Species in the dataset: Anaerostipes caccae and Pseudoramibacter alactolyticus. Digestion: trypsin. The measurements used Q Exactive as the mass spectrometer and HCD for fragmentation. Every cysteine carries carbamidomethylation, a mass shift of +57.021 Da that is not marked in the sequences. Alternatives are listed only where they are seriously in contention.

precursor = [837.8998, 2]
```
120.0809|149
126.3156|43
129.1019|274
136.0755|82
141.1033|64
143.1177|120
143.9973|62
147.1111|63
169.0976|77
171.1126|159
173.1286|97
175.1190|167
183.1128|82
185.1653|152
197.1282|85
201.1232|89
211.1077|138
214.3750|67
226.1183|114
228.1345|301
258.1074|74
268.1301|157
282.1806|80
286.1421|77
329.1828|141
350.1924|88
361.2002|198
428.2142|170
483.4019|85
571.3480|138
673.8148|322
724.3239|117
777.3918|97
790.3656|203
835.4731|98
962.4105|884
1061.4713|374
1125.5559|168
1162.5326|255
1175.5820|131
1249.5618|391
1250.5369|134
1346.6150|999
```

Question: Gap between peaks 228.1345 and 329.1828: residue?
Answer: A gap of 101.0483 fits threonine (T), residue mass 101.0477.

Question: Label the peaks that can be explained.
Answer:
175.1190 → y1 +R
361.2002 → y2 +W
790.3656 → y5 +NWE
962.4105 → y7 +GD
1061.4713 → y8 +V
1162.5326 → y9 +T
1249.5618 → y10 +S
1346.6150 → y11 +P
673.8148 → y11^2+
228.1345 → b2 +IN
329.1828 → b3 +T
211.1077 → b2-NH3
173.1286 → int. TV-CO
183.1128 → int. TV-H2O
201.1232 → int. TV
268.1301 → int. TPS-H2O
286.1421 → int. TPS

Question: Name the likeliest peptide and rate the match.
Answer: INTPSTVGDNWEWR
Posterior probability: 99%
Close rivals: none found

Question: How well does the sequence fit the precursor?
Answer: Compared with the calculated m/z (837.8972), the error amounts to +3.1 ppm.

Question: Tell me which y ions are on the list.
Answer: y1, y2, y5, y7, y8, y9, y10 and y11.